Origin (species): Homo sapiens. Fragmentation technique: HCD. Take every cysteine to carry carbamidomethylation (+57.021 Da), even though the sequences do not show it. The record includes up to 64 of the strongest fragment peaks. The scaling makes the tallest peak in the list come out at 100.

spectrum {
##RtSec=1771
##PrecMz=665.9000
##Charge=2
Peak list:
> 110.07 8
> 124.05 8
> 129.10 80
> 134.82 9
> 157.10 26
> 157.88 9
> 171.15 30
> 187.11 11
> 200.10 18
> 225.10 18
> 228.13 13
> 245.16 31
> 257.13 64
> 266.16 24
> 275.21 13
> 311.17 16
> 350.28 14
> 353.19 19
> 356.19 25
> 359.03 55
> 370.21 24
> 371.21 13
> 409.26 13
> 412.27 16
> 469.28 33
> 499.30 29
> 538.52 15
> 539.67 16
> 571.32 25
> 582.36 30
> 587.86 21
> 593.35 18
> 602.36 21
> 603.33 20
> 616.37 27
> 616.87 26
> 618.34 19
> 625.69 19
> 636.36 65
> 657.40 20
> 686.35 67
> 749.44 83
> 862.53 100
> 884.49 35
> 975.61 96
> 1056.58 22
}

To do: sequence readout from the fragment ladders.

For precursor m/z 665.9000 and charge 2+: neutral mass 1329.785 Da.

y series, C-terminal end first, starting from the mass of water plus a proton (19.018):
y2 275.21: +256.19 = tentatively K + K
y3 412.27: +137.06 = H
y4 499.30: +87.03 = S
y5 636.36: +137.06 = H
y6 749.44: +113.08 = L/I
y7 862.53: +113.09 = L/I
y8 975.61: +113.08 = L/I
Going from the last y ion to the whole peptide (MH+): 355.18 = residues left unassigned

b series read N-terminus first; origin at a proton (1.007):
b(n) 157.10: +156.09 = possibly R, or G + V
b(n) 228.13: +71.03 = A
b(n) 356.19: +128.06 = Q
b(n) 469.28: +113.09 = L/I
b(n) 582.36: +113.08 = L/I
b(n) 1056.58: +474.22 = residues left unassigned
Last b ion to MH+ minus water: 256.20 = tentatively K + K

Result: <156.09>AQLLLHSH<256.19>, incomplete where a mass is shown. L = Leu or Ile.

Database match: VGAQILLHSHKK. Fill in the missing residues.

156.09: VG, 156.090 by calculation
256.19: KK, 256.190 by calculation
Peptide mass: 1329.788 Da (calculated).

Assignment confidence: 99%
Matched peaks:
m/z 862.53: y7
m/z 975.61: y8
m/z 749.44: y6
m/z 129.10: a2
m/z 636.36: y5
m/z 257.13: internal GAQ
m/z 469.28: b5
m/z 582.36: b6
m/z 499.30: y4
m/z 616.37: y11 2+
m/z 157.10: b2
m/z 356.19: b4
m/z 370.21: internal GAQI
m/z 266.16: internal HK
m/z 1056.58: b10
m/z 587.86: y10 2+
m/z 657.40: prec-NH3 2+
m/z 618.34: y5-H2O
m/z 353.19: internal SHK
m/z 225.10: internal HS
m/z 200.10: internal AQ
m/z 412.27: y3
m/z 228.13: b3
m/z 275.21: y2
m/z 110.07: immonium H